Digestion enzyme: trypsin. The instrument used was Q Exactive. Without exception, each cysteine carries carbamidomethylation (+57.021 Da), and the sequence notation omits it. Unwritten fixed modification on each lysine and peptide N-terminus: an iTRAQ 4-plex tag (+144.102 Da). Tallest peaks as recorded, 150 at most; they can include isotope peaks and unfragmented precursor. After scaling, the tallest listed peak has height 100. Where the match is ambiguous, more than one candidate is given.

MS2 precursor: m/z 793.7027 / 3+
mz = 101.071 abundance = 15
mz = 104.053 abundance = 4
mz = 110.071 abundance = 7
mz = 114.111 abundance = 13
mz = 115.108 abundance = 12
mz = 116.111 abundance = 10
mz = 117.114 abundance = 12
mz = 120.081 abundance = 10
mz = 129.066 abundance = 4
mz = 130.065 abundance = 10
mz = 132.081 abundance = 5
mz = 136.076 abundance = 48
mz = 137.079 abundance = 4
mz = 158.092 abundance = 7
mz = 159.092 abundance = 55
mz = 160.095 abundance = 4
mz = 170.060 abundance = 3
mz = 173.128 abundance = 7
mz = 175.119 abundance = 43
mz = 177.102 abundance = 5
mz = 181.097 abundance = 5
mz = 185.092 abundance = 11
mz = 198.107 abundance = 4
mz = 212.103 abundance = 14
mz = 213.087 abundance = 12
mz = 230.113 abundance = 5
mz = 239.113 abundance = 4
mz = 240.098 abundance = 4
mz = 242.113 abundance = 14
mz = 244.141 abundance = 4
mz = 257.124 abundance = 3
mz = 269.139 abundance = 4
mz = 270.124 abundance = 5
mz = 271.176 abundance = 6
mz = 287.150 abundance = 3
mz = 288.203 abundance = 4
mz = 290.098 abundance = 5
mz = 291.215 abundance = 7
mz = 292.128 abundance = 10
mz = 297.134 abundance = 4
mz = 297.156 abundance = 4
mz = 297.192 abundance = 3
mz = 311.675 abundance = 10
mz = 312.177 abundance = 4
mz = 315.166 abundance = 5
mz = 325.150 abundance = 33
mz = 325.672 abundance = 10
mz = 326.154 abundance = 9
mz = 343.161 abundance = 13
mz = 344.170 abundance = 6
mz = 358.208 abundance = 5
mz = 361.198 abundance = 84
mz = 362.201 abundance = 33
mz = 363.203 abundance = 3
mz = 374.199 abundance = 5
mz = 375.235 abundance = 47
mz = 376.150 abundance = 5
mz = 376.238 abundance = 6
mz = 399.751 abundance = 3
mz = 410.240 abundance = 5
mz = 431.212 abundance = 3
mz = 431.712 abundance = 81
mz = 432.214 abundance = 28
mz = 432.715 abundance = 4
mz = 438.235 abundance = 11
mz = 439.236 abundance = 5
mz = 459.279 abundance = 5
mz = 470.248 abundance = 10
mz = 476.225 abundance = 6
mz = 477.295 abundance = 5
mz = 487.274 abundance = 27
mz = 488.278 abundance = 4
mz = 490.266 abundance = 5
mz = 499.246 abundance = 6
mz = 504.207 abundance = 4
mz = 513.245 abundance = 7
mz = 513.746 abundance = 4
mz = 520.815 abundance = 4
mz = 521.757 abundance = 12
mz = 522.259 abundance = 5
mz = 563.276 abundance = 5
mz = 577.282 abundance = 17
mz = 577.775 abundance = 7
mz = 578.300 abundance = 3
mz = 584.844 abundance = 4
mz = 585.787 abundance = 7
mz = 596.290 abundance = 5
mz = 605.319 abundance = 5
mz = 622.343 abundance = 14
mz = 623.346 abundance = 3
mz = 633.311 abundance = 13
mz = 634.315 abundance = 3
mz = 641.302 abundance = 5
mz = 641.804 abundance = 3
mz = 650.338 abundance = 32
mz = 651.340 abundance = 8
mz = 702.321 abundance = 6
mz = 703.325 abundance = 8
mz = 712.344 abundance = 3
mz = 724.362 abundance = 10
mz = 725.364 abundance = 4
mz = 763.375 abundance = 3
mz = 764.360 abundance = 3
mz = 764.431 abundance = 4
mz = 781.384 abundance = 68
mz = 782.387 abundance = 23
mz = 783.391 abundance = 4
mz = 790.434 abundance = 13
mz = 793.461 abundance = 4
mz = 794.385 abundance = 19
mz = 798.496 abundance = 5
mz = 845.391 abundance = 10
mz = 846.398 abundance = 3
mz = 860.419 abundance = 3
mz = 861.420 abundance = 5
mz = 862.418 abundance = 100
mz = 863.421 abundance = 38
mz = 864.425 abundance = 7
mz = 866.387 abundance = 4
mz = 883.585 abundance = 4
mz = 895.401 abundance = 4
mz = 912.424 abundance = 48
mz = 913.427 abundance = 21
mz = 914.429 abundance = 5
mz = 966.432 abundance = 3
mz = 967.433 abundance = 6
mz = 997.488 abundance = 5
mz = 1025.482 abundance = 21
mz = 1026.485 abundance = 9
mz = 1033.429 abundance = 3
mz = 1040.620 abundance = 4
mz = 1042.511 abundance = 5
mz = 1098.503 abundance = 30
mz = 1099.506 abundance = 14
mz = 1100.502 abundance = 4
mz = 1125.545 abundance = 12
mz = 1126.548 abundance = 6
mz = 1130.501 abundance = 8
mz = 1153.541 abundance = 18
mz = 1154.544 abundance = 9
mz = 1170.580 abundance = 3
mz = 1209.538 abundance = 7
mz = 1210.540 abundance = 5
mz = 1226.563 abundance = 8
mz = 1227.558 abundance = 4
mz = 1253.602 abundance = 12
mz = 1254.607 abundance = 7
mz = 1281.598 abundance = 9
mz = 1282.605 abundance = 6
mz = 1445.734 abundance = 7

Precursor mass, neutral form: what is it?
A neutral mass of 2378.086 Da follows from (m/z − 1.00728) × 3.

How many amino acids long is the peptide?
18 residues long.

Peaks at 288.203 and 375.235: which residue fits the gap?
Taking the difference yields 87.032, in agreement with serine (S), residue mass 87.032.

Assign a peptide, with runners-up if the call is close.
RGEYPDYQQWMGFSDSIR
Match confidence: 99%
Alternative assignments: none in contention

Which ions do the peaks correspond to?
175.119 (y1) | 288.203 (y2) | 375.235 (y3) | 490.266 (y4) | 724.362 (y6) | 781.384 (y7) | 912.424 (y8) | 1098.503 (y9) | 1226.563 (y10) | 487.274 (b3) | 244.141 (b3^2+) | 650.338 (b4) | 325.672 (b4^2+) | 374.199 (b5^2+) | 862.418 (b6) | 431.712 (b6^2+) | 1025.482 (b7) | 513.245 (b7^2+) | 1153.541 (b8) | 1281.598 (b9) | 641.302 (b9^2+) | 158.092 (y1-NH3) | 271.176 (y2-NH3) | 358.208 (y3-NH3) | 763.375 (y7-H2O) | 764.360 (y7-NH3) | 895.401 (y8-NH3) | 1209.538 (y10-NH3) | 470.248 (b3-NH3) | 633.311 (b4-NH3) | 845.391 (b6-NH3) | 459.279 (a3) | 622.343 (a4) | 997.488 (a7) | 1125.545 (a8) | 1253.602 (a9) | 185.092 (int(PD-CO)) | 213.087 (int(PD)) | 257.124 (int(QQ)) | 290.098 (int(SDS)) | 292.128 (int(YQ)) | 376.150 (int(YPD)) | 504.207 (int(PDYQ)) | 101.071 (Q immonium) | 104.053 (M immonium) | 120.081 (F immonium) | 136.076 (Y immonium) | 159.092 (W immonium) | 114.111 (tag reporter) | 115.108 (tag reporter) | 116.111 (tag reporter) | 117.114 (tag reporter) | 137.079 (Y immonium isotope) | 160.095 (W immonium isotope) | 376.238 (y3 isotope) | 432.214 (b6^2+ isotope) | 432.715 (b6^2+ 2nd isotope) | 488.278 (b3 isotope) | 513.746 (b7^2+ isotope) | 623.346 (a4 isotope) | 634.315 (b4-NH3 isotope) | 641.804 (b9^2+ isotope) | 651.340 (b4 isotope) | 725.364 (y6 isotope) | 782.387 (y7 isotope) | 783.391 (y7 2nd isotope) | 846.398 (b6-NH3 isotope) | 863.421 (b6 isotope) | 864.425 (b6 2nd isotope) | 913.427 (y8 isotope) | 914.429 (y8 2nd isotope) | 1026.485 (b7 isotope) | 1099.506 (y9 isotope) | 1100.502 (y9 2nd isotope) | 1126.548 (a8 isotope) | 1154.544 (b8 isotope) | 1210.540 (y10-NH3 isotope) | 1227.558 (y10 isotope) | 1254.607 (a9 isotope) | 1282.605 (b9 isotope)

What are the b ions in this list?
b3, b4, b5, b6, b7, b8 and b9.